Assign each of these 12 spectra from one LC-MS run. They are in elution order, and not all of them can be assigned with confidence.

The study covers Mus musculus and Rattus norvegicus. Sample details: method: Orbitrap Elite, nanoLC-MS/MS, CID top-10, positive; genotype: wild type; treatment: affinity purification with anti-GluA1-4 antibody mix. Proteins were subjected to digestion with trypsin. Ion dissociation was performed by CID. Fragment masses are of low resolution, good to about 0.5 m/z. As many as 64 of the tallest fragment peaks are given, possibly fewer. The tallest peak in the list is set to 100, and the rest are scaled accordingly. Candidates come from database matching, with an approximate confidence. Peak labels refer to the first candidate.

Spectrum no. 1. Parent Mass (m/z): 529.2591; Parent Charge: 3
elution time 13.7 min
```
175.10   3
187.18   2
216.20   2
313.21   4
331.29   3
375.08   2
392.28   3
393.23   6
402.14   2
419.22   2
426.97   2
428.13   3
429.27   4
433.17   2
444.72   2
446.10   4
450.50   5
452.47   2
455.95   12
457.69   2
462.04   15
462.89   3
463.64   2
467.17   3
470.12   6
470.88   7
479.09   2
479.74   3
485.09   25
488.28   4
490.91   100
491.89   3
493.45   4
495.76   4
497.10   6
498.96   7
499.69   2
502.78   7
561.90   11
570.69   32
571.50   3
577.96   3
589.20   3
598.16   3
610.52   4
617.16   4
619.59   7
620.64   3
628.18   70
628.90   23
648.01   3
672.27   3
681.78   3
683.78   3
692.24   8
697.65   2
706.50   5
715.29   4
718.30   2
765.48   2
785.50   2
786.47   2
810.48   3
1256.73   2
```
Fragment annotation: 392.28 b7^2+, 446.10 b4, 455.95 y12-18^3+, 462.04 y12^3+ or y8-18^2+, 470.88 y8^2+, 485.09 b9^2+ or y13-18^3+, 490.91 y13^3+, 561.90 y10-18^2+, 570.69 y10^2+, 628.18 y11^2+ or b12^2+, 706.50 b13^2+, 785.50 y7-18
Proposed peptide: DSKDSLHAN[Deamidated]TANRR
Estimated probability: 85%
Not ruled out: DSKDSLHANTAN[Deamidated]RR - 10%
Modified residues: deamidation on N9; Bonds covered: 5 of 13

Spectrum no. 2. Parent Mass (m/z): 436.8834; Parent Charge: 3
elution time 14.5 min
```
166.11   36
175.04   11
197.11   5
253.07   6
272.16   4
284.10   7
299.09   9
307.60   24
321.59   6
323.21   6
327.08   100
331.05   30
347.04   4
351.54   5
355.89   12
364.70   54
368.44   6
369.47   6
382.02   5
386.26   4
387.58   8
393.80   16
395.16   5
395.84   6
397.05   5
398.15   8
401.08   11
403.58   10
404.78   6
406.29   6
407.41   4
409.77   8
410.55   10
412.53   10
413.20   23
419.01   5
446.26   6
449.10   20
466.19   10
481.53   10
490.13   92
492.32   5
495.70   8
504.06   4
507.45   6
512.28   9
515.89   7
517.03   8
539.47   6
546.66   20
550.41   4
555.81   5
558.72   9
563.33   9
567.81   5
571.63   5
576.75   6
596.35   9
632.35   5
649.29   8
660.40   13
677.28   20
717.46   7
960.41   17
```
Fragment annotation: 166.11 y2^2+, 175.04 y1, 307.60 y5^2+, 327.08 y8^3+ or b9^3+, 331.05 y2, 364.70 y6^2+, 446.26 y3, 449.10 b4-18, 490.13 y8^2+ or b9^2+, 546.66 y9^2+, 558.72 b10-18^2+, 563.33 b5-18, 567.81 b10^2+, 677.28 b6-18, 960.41 b9-18
Proposed peptide: ESLHNNPAN[Deamidated]RR
Estimated probability: 99%
Modified residues: deamidation on N9; Bonds covered: 6 of 10; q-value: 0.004; Protein's organism: Mus musculus

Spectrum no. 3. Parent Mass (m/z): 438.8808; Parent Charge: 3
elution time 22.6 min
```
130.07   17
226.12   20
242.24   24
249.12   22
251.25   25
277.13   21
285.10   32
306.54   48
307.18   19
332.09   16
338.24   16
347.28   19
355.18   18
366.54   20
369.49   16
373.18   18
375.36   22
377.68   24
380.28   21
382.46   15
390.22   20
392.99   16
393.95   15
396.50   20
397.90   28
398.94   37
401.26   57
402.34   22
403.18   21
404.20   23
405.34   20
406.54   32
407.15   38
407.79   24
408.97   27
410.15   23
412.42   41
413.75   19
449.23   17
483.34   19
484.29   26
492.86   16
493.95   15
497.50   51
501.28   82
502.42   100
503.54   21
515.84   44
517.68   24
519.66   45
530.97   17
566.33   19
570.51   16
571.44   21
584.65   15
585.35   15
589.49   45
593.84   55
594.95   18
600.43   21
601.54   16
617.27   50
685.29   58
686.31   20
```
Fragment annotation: 285.10 b2, 373.18 y6^2+, 404.20 y3, 407.79 b7^2+, 501.28 y4, 515.84 y9^2+, 589.49 y10^2+, 685.29 b6, 686.31 b6 M+1
Proposed peptide: HFIS[Formyl]GDEPKEK
Estimated probability: 90%
Modified residues: formylation on S4; Bonds covered: 6 of 10; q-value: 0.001

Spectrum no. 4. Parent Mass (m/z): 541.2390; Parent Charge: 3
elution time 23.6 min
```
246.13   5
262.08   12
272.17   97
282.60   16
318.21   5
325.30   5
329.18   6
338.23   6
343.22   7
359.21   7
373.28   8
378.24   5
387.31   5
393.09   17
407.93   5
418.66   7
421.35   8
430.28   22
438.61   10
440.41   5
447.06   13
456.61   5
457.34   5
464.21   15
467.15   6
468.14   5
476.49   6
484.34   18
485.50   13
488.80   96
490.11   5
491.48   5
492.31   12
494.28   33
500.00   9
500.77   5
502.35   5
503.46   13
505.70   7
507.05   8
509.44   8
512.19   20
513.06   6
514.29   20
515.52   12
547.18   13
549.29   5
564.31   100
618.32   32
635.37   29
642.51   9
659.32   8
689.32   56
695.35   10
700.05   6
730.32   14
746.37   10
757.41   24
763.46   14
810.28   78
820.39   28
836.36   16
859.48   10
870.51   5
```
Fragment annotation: 318.21 y5^2+, 338.23 y2, 421.35 b8-18^2+, 430.28 b8^2+, 447.06 y7^2+, 467.15 y3, 494.28 b9^2+, 564.31 y4, 618.32 y5-17, 635.37 y5, 659.32 b6, 730.32 b7, 746.37 y6-17, 763.46 y6, 859.48 b8
Proposed peptide: N[Deamidated]GKDQDAEQAPEYR
Estimated probability: 90%
Not ruled out: NGKDQ[Deamidated]DAEQAPEYR - 10%
Modified residues: deamidation on N1; Bonds covered: 7 of 13

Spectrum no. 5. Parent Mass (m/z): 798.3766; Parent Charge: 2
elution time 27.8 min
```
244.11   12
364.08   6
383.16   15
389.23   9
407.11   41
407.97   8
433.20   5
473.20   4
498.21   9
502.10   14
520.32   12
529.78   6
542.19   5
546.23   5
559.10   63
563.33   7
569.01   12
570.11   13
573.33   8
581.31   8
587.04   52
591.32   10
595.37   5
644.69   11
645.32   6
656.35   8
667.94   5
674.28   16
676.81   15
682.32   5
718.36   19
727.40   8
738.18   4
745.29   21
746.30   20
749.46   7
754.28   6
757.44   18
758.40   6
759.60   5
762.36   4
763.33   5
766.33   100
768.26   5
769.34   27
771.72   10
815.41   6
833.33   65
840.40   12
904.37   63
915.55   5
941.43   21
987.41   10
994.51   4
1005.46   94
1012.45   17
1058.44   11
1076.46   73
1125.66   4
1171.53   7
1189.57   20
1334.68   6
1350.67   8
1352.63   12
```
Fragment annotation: 244.11 b2, 383.16 y3, 389.23 b3-18, 407.11 b3, 407.97 b3 M+1, 498.21 y4, 502.10 b4-18, 520.32 b4, 529.78 y10-18^2+, 563.33 a5, 573.33 b5-18, 591.32 b5, 595.37 y11^2+, 645.32 y5, 674.28 b6-18, 676.81 y12^2+, 745.29 b7-18, 763.33 b7, 815.41 y7-18, 833.33 y7, 904.37 y8, 987.41 y9-18, 1005.46 y9, 1058.44 y10-18, 1076.46 y10, 1171.53 y11-18, 1189.57 y11, 1334.68 y12-18, 1350.67 b12, 1352.63 y12
Proposed peptide: SK[Formyl]YLATASTM[Oxidation]DHAR
Estimated probability: 35%
Not ruled out: S[Formyl]KYLATASTM[Oxidation]DHAR - 35%; [Formyl]-SKYLATASTM[Oxidation]DHAR - 15%

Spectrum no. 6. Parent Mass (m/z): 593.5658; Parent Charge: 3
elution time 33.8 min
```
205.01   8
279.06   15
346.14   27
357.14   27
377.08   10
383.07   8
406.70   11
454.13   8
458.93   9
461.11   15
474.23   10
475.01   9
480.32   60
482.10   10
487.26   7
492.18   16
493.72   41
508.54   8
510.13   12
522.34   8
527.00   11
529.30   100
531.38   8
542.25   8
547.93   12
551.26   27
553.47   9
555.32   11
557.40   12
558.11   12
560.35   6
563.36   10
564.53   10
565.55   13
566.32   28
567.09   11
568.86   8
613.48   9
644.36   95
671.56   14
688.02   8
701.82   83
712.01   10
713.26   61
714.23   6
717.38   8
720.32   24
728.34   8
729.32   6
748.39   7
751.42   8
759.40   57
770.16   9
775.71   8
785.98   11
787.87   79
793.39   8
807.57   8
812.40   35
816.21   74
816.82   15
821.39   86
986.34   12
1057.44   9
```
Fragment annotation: 205.01 b2, 346.14 y3, 357.14 y6^2+, 377.08 b4, 406.70 y7^2+, 461.11 y4, 492.18 b5, 493.72 y8^2+, 529.30 y9^2+, 558.11 y5-18, 644.36 y11^2+, 701.82 y12^2+, 713.26 y6, 714.23 y6 M+1, 717.38 b13^2+, 759.40 y13^2+, 787.87 y14^2+, 793.39 b8, 812.40 y7, 816.21 y15^2+, 986.34 y8, 1057.44 y9
Proposed peptide: M[Oxidation]GGDDVMAC[Propionamide]VHDDNGR
Estimated probability: 90%
Modified residues: oxidation on M1 and propionamide on C9; Bonds covered: 11 of 15; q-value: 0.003

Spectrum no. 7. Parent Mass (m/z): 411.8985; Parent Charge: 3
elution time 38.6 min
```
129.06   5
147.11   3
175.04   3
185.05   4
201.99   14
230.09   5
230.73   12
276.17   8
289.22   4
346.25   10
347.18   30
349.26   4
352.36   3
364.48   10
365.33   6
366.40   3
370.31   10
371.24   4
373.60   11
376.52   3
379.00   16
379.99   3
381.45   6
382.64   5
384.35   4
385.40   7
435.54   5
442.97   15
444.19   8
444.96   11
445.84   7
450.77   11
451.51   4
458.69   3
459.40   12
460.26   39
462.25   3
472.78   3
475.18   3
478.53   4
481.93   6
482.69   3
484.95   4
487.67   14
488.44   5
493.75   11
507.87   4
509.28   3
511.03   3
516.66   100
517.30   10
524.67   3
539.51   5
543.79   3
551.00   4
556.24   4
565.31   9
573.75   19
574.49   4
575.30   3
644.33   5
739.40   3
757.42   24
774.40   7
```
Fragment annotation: 129.06 y1-18, 147.11 y1, 185.05 b2-17, 201.99 b2, 230.73 y4^2+, 276.17 y2, 347.18 y3, 349.26 b3, 370.31 y7-18^2+, 460.26 y4, 516.66 y9^2+, 565.31 y10-17^2+ or y10-18^2+, 573.75 y10^2+, 757.42 y7, 774.40 b7
Proposed peptide: SNFKPSLLAQ[Deamidated]K
Estimated probability: 99%
Modified residues: deamidation on Q10; Bonds covered: 8 of 10; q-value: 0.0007

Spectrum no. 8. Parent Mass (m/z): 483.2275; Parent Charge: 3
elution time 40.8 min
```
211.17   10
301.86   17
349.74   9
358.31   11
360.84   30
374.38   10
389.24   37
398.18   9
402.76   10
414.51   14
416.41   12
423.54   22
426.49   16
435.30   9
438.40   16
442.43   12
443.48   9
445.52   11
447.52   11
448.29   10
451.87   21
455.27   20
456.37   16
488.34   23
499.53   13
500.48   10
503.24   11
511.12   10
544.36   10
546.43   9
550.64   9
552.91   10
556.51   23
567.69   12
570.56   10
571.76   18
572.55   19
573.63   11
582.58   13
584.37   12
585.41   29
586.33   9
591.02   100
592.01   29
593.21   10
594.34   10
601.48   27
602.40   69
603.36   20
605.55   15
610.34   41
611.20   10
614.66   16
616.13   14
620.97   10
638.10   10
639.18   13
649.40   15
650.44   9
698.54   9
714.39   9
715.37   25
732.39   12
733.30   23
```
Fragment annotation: 389.24 y3, 488.34 y4 or y8^2+, 552.91 y9^2+, 594.34 b10^2+, 610.34 y10^2+, 732.39 b6
Proposed peptide: EVDEQMLN[Deamidated]VQNK
Estimated probability: 55%
Not ruled out: EVDEQ[Deamidated]MLNVQNK - 40%

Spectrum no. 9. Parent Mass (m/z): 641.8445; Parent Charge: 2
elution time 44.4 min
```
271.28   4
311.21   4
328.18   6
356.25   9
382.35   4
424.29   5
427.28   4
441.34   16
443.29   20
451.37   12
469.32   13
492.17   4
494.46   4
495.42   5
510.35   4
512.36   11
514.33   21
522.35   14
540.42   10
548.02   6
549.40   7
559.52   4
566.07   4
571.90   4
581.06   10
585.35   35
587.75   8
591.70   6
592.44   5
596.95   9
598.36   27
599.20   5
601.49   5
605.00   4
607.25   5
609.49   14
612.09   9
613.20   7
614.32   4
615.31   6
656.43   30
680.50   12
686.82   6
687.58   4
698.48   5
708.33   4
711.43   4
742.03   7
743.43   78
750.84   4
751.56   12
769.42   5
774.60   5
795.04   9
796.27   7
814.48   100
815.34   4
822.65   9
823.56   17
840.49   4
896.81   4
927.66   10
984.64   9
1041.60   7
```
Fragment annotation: 271.28 a4, 328.18 a5, 356.25 b5, 441.34 a6, 443.29 y4, 451.37 b6-18, 469.32 b6, 512.36 a7 or y12-18^2+, 514.33 y5, 522.35 b7-18, 540.42 b7, 585.35 y6, 656.43 y7, 680.50 b9-18, 698.48 b9, 743.43 y8, 751.56 b10-18, 769.42 b10, 814.48 y9, 815.34 y9 M+1, 840.49 b11, 927.66 y10, 984.64 y11, 1041.60 y12
Proposed peptide: LGAGGLASAAAS[Dehydrated]AQR
Estimated probability: 85%
Modified residues: dehydration on S12; Bonds covered: 9 of 14; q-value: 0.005; Protein's organism: Mus musculus

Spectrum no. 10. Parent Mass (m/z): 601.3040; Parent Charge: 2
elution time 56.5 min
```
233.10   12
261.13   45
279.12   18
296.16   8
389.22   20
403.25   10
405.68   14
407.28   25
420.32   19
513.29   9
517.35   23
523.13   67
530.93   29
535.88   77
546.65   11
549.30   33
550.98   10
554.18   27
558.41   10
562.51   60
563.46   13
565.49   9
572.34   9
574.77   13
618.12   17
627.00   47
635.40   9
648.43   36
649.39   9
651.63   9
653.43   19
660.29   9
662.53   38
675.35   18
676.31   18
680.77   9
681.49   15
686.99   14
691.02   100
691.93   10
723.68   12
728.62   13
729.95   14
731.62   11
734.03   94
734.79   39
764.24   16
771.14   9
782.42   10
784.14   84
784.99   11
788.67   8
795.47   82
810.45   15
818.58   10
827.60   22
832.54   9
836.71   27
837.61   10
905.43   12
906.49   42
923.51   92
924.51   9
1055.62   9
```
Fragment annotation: 261.13 b2-18, 279.12 b2, 389.22 b3-18, 403.25 y3-17, 407.28 b3, 420.32 y3, 530.93 y8^2+, 549.30 y4, 635.40 b5-18, 648.43 y5, 649.39 y5 M+1, 653.43 b5, 782.42 b6, 795.47 y6, 923.51 y7, 1055.62 b8
Proposed peptide: [Formyl]-IHQFVEC[Carbamidomethyl]LK
Estimated probability: 85%
Modified residues: formylation on the N-terminus and carbamidomethylation on C7; Bonds covered: 7 of 8; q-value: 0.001

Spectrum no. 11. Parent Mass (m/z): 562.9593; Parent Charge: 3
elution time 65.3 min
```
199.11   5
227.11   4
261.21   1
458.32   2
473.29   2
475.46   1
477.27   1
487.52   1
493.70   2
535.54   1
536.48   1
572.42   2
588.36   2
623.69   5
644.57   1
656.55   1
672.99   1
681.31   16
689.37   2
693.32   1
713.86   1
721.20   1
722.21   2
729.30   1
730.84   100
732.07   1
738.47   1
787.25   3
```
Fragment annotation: 199.11 a2, 227.11 b2, 493.70 y9^2+, 623.69 y11^2+, 681.31 y12^2+, 730.84 y13^2+, 787.25 y14^2+
Proposed peptide: LIVDFLASVHN[Deamidated]TDNK
Estimated probability: 95%
Modified residues: deamidation on N11; Bonds covered: 5 of 14; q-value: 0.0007; Protein's organism: Mus musculus

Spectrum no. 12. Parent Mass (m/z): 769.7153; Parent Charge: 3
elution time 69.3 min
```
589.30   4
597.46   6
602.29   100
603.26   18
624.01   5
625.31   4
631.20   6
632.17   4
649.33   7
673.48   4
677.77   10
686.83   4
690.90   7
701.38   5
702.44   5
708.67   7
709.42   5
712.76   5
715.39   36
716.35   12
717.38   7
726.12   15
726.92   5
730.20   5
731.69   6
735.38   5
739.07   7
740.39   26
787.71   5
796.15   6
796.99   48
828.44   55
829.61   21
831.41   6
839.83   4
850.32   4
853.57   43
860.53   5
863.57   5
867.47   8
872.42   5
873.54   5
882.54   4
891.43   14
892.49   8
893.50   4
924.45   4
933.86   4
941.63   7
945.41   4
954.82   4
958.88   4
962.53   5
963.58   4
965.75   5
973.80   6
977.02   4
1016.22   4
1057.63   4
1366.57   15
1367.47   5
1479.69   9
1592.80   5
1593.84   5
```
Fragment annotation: 602.29 y6, 603.26 y6 M+1, 649.33 b6, 673.48 y12^2+, 715.39 y7, 716.35 y7 M+1, 740.39 b13^2+, 796.99 b14^2+, 828.44 y8, 829.61 y8 M+1, 853.57 b15^2+, 891.43 b8, 892.49 b8 M+1, 941.63 y9, 962.53 b9, 963.58 b9 M+1, 1366.57 b12, 1367.47 b12 M+1, 1479.69 b13, 1592.80 b14, 1593.84 b14 M+1
Proposed peptide: VYEGSILEADC[Propionamide]DILIPAASEK
Estimated probability: 40%